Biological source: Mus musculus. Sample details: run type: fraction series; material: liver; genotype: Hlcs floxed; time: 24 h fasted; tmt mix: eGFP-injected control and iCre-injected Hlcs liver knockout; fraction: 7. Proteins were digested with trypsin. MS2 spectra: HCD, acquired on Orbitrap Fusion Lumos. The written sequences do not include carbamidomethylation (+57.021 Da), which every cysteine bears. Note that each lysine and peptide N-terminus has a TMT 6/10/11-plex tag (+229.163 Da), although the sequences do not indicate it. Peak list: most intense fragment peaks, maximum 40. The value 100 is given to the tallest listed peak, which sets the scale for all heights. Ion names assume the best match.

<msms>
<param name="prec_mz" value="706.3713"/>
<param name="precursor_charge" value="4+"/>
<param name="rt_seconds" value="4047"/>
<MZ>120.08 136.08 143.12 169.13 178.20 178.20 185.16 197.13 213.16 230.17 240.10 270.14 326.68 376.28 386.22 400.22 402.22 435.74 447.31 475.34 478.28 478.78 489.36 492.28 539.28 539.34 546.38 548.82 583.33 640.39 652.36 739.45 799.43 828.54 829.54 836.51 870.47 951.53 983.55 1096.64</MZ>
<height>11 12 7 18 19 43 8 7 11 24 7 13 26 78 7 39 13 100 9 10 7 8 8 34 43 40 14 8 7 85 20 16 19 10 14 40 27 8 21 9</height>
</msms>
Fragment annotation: {"y1 +K": 376.28, "y2 +Y": 539.34, "y3 +T": 640.39, "y4 +V": 739.45, "y5 +P": 836.51, "y6 +D": 951.53, "b2 +GD": 402.22, "b3 +H": 539.28, "b3++": 270.14, "b4 +L": 652.36, "b4++": 326.68, "b5 +F": 799.43, "b5++": 400.22, "b6 +A": 870.47, "b6++": 435.74, "b7 +L": 983.55, "b7++": 492.28, "b8 +L": 1096.64, "b8++": 548.82, "b9-H2O++": 583.33, "int(PV-CO)": 169.13, "int(PV)": 197.13, "imm. F": 120.08, "imm. Y": 136.08, "cleaved tag": 230.17}
Possible peptides:
1. GDHLFALLSSETQQDDPVTYK [99%]
PTMs: only the fixed ones; Mass error: +0.7 ppm; Explained intensity: 80%; Organism: Mus musculus; Observed mass: 2821.456 Da; Residues whose order the peaks leave open: G1-D2, S9-D15